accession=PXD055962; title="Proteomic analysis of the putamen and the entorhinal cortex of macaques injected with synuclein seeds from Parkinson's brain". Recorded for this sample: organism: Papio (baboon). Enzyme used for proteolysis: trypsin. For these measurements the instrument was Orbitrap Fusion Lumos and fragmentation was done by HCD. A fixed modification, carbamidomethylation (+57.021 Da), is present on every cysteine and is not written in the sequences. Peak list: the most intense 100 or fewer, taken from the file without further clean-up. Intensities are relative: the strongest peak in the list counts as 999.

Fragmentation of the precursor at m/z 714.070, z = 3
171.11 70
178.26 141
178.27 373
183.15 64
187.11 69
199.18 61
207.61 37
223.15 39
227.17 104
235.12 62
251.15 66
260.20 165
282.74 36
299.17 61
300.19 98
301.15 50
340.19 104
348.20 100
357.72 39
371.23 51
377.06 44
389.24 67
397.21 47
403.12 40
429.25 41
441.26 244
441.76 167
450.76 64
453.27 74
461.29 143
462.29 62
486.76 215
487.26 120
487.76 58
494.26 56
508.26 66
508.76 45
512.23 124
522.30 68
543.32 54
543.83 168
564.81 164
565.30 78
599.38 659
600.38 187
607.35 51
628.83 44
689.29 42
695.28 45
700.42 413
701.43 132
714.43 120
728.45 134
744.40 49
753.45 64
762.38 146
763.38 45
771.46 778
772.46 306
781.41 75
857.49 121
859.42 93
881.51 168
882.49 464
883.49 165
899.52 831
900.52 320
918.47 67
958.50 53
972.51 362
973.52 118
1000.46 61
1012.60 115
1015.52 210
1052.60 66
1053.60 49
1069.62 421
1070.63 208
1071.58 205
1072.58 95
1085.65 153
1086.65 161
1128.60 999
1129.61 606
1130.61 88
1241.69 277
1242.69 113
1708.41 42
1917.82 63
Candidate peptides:
1) LPHLPGLEDVGIQATPLELK (99%)
Formula: C98H162N24O29
Explained intensity: 78%
Cleavages seen: 13 of 19
Precursor neutral mass: 2139.188 Da
Identified fragments:
- 171.11: internal-GL
- 183.15: a2+
- 223.15: internal-HL-CO
- 235.12: internal-PH
- 251.15: internal-HL
- 260.20: y2+
- 299.17: internal-GIQ
- 300.19: y5++
- 301.15: internal-QAT
- 340.19: internal-PLE
- 348.20: b3+
- 371.23: y3-H2O+
- 389.24: y3+
- 397.21: internal-PGLE
- 429.25: b8++
- 441.26: y8-H2O++
- 441.76: y8-H2O++ isotope
- 453.27: internal-PLEL
- 461.29: b4+
- 462.29: b4+ isotope
- 486.76: b9++
- 487.26: b9++ isotope
- 487.76: b9++ 2nd isotope
- 512.23: internal-PGLED
- 564.81: b11++
- 565.30: b11++ isotope
- 599.38: y5+
- 600.38: y5+ isotope
- 700.42: y6+
- 701.43: y6+ isotope
- 728.45: b7+
- 753.45: y7-H2O+
- 771.46: y7+
- 772.46: y7+ isotope
- 857.49: b8+
- 881.51: y8-H2O+
- 882.49: y8-NH3+
- 883.49: y8-NH3+ isotope
- 899.52: y8+
- 900.52: y8+ isotope
- 972.51: b9+
- 973.52: b9+ isotope
- 1012.60: y9+
- 1052.60: y10-NH3+
- 1069.62: y10+
- 1070.63: y10+ isotope
- 1071.58: b10+
- 1072.58: b10+ isotope
- 1128.60: b11+
- 1129.61: b11+ isotope
- 1130.61: b11+ 2nd isotope
- 1241.69: b12+
- 1242.69: b12+ isotope